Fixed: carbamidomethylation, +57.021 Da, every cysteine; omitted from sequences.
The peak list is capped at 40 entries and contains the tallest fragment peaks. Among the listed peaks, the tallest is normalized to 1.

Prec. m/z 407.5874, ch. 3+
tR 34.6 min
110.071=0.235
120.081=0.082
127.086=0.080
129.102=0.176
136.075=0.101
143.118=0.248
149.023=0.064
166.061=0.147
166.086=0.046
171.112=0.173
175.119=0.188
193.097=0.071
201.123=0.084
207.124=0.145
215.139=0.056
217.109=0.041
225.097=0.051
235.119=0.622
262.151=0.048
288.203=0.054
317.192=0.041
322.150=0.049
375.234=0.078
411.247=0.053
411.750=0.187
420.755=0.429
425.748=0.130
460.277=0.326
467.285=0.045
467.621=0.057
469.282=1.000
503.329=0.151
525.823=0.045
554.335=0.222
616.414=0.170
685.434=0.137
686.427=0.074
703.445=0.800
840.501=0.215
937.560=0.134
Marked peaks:
- immonium H, 110.071
- a2, 143.118
- b2, 171.112
- y1, 175.119
- internal SI, 201.123
- internal PH-28, 207.124
- internal HS, 225.097
- internal PH, 235.119
- y2, 262.151
- internal PHS, 322.150
- y3, 375.234
- y7-18^2, 411.750
- y7^2, 420.755
- y8-18^2, 460.277
- y8^2, 469.282
- y4, 503.329
- y9^2, 525.823
- y10^2, 554.335
- y5, 616.414
- y6-18, 685.434
- y6, 703.445
- y7, 840.501
- y8, 937.560
Possible identities:
1. IGLPHSIKLSR [confident]
Mods: none
Precursor error: +0.2 ppm
Matched intensity: 81%
Backbone bonds with an ion: 10 of 10
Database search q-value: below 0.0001
Species: Homo sapiens
Measured neutral mass: 1219.740 Da
Residues whose order the peaks leave open: none

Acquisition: The sample was taken from Homo sapiens. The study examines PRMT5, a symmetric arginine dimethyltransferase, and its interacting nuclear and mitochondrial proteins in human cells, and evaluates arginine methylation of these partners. Protease used: trypsin. These are HCD spectra acquired on Orbitrap Exploris 240.